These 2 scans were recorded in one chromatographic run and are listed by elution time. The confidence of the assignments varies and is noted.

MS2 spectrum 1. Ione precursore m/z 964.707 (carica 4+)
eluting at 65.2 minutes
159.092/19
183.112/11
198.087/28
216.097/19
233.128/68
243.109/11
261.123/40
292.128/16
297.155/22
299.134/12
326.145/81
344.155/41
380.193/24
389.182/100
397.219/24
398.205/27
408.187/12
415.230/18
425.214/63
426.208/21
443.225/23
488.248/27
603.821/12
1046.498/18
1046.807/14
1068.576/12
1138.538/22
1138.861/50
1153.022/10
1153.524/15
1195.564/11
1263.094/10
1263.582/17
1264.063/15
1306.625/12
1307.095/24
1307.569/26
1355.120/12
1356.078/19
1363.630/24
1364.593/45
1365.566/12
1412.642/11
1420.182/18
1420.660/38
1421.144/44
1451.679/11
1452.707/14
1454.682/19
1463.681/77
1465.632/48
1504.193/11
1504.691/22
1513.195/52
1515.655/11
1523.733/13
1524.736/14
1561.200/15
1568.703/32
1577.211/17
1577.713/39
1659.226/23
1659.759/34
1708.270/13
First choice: none found

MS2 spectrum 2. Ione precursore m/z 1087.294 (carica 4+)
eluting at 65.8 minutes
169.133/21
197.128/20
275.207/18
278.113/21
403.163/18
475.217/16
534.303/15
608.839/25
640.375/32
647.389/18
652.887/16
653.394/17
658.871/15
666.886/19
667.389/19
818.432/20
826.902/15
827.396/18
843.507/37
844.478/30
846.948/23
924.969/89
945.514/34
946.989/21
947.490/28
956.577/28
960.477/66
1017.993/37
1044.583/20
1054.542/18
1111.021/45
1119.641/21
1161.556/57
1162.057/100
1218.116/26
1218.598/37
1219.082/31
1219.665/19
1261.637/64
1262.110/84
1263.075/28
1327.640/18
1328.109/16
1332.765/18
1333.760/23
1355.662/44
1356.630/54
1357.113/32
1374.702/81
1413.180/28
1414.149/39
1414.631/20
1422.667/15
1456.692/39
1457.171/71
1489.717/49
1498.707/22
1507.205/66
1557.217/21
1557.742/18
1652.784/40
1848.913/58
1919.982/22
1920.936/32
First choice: not identified

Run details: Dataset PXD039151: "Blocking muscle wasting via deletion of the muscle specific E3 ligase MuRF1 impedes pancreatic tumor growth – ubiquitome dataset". The sample originates from Mus musculus. Tibialis anterior muscles pooled per group (3-6 mice), proteins extracted and trypsin digested, diGly (K-ε-GG) peptides enriched with the PTMScan Ubiquitin Remnant Motif kit, LC-MS/MS on Orbitrap Fusion Lumos. Sample conditions: material: tibialis anterior muscle (pooled); extract: diGly (K-ε-GG) ubiquitin remnant peptide enrichment. The peptides result from digestion with trypsin. Instrument: Orbitrap Fusion Lumos; fragmentation: HCD.